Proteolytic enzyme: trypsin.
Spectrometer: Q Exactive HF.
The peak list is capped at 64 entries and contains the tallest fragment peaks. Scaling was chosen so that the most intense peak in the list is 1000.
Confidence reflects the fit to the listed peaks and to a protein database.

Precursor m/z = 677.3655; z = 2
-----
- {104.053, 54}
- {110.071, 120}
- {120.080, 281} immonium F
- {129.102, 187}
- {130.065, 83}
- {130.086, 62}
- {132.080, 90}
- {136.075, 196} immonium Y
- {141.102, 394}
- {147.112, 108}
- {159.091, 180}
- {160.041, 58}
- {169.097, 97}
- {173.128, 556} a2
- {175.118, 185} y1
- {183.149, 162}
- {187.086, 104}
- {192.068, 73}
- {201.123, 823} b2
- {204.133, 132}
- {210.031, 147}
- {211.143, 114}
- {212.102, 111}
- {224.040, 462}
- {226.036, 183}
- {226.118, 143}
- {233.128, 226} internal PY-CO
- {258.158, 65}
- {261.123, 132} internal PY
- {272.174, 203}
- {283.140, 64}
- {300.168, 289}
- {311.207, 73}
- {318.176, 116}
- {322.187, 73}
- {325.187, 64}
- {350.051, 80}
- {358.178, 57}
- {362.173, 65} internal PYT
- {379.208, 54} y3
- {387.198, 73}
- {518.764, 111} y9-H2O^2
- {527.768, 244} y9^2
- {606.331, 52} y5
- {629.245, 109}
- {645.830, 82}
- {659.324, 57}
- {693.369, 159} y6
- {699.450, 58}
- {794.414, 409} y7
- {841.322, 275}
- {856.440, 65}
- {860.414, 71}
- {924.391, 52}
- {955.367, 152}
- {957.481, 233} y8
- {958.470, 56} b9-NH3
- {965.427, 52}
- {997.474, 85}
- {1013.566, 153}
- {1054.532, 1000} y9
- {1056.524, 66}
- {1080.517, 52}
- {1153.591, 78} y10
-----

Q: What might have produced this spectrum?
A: TVVPYTSQVFGR 0.90